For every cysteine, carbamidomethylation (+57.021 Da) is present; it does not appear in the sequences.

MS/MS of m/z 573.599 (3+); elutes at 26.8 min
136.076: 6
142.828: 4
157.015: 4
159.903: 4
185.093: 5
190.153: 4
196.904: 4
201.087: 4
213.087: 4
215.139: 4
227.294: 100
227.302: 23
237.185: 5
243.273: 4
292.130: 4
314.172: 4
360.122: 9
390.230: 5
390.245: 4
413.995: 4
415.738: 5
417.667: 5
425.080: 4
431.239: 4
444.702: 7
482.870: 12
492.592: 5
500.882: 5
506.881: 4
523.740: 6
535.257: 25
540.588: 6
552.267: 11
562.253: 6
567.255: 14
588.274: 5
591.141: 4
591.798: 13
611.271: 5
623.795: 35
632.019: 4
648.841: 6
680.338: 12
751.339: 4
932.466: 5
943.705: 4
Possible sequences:
1. DPM[Oxidation]LLSGTHVM[Oxidation]EGSGR (probable, 90%)
PTMs: oxidation on M3 and oxidation on M11
Elemental formula: C69H115N21O26S2
Theoretical neutral mass: 1717.7764 Da
Intensity explained: 36%
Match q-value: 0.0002
Measured neutral mass: 1717.775 Da
Order taken from the database: G7-T8, V10-R16
Fragment annotation: 751.339: y(7); 444.702: y(8)++; 523.740: y(10)++; 567.255: y(11)++; 623.795: y(12)++; 680.338: y(13)++; 535.257: y(15)+++; 213.087: b(2); 360.122: b(3); 588.274: y(6)-CH4SO; 591.798: y(12)-CH4SO++; 185.093: a(2); 552.267: prec-CH4SO+++

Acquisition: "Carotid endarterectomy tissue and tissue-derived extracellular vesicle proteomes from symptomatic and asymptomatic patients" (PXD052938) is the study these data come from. This one is from Homo sapiens. The protease used was trypsin. The spectra come from Orbitrap Exploris 480, and fragmentation was by HCD.